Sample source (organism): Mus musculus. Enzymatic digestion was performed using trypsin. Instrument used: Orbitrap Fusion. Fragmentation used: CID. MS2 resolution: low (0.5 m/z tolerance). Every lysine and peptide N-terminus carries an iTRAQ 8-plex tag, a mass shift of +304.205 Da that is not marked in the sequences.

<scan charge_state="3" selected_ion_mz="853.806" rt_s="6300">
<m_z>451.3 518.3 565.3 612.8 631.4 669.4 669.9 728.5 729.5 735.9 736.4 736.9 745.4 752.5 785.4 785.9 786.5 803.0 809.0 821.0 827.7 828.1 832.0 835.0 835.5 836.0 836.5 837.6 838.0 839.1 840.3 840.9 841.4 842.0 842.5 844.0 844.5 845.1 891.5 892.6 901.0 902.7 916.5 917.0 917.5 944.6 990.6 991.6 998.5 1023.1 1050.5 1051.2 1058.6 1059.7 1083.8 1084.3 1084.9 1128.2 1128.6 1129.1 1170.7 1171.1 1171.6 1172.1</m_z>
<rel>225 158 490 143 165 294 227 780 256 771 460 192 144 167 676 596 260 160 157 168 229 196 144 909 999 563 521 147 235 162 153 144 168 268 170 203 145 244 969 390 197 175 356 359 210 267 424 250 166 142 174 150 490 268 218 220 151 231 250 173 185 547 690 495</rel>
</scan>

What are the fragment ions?
y1 +K (451.3), y2 +N (565.3), y3 +Y (728.5), y4 +Y (891.5), y5 +V (990.6), b4 (745.4), b6 +AQ (944.6), b7 +N (1058.6), b11++ (735.9), b12++ +V (785.4), b13++ +V (835.0), b14++ +Y (916.5), b10-H2O++ (669.4), y3 M+1 (729.5), y4 M+1 (892.6), y5 M+1 (991.6), b7 M+1 (1059.7)

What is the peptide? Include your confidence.
AQIQAQNPSIDVVYYNK
Match confidence: firm
Also possible: none in contention

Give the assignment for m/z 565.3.
The ion observed at m/z 565.3 is y2. It represents the last 2 residues (NK), charge 1+.

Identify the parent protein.
Sideroflexin-3 (Sfxn3, Q91V61), residues 303 to 319.

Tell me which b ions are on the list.
b4, b6, b7, b11, b12, b13 and b14.